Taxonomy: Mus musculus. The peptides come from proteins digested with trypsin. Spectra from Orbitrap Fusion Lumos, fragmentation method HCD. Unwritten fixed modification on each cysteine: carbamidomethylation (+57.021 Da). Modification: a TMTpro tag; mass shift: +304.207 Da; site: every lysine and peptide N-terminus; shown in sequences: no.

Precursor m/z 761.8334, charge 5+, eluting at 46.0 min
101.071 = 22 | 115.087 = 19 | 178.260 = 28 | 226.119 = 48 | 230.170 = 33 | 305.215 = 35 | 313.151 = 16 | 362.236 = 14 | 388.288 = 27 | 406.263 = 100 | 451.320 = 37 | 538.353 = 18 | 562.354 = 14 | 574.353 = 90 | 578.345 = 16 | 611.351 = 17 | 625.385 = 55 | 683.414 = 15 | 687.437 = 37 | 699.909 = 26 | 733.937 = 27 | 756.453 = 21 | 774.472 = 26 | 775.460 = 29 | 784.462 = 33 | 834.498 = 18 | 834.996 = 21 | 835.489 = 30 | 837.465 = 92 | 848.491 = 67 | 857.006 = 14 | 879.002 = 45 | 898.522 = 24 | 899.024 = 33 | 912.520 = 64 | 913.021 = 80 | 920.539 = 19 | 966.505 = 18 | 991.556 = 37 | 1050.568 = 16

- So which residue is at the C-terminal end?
  K = lysine.

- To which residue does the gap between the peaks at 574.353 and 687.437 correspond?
  They sit 113.084 apart, and that matches leucine or isoleucine (L/I) (residue mass 113.084).

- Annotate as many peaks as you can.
  451.320: y1; 538.353: y2; 625.385: y3; 837.465: y5; 966.505: y6; 699.909: y7²⁺; 756.453: y8²⁺; 835.489: y10²⁺; 879.002: y11²⁺; 991.556: y13²⁺; 406.263: b1; 574.353: b3; 687.437: b4; 774.472: b5; 578.345: b8²⁺; 683.414: b10²⁺; 733.937: b11²⁺; 784.462: b12²⁺; 848.491: b13²⁺; 912.520: b14²⁺; 775.460: b12-H2O²⁺; 226.119: int. PQ; 313.151: int. SPQ; 562.354: int. KE; 101.071: immonium Q; 305.215: tag ion; 913.021: b14²⁺ isotope

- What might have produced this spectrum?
  #1 TPALSPQRPLTTQQPQSGTLKEPDSSK (prob. 99%)

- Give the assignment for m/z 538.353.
  m/z 538.353 corresponds to y2, i.e. the last 2 residues (SK), charge 1+.

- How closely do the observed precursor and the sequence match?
  m/z (calc) = 761.8313; error = +2.7 ppm.

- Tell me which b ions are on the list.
  b1, b3, b4, b5, b8, b10, b11, b12, b13 and b14.

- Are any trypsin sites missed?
  Missed sites: 1, after K21.